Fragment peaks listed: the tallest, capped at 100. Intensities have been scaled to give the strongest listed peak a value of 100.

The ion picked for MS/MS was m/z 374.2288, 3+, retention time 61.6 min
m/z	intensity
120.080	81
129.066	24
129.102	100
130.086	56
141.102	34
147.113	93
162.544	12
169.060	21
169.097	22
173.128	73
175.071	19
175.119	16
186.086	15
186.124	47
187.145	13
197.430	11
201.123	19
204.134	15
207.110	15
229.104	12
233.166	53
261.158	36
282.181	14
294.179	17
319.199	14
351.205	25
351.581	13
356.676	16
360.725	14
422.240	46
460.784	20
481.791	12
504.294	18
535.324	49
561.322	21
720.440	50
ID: LSSIK(cam)LAGFK [very likely, 90%]
PTMs: carbamidomethylation on K5
Formula: C52H89N13O14
Precursor error: -0.6 ppm
Intensity explained: 63%
Organism: Cupriavidus metallidurans
Peak annotations: 120.080: immonium F | 129.066: AG internal | 129.102: y1-H2O | 130.086: y1-NH3 | 147.113: y1 | 173.128: a2 | 175.071: SS internal | 201.123: b2 | 294.179: y2 | 351.205: y3 | 360.725: y6++ | 422.240: y4 | 460.784: y8++ | 504.294: y9++ | 535.324: y5 | 720.440: y6

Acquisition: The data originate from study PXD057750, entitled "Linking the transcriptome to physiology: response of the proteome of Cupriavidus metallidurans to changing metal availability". Sample organism: Cupriavidus metallidurans CH34. Experimental condition: medium: Tris-buffered mineral salt medium with sodium gluconate. The protease here was trypsin. MS instrument: Orbitrap Exploris 480 | fragmentation: HCD.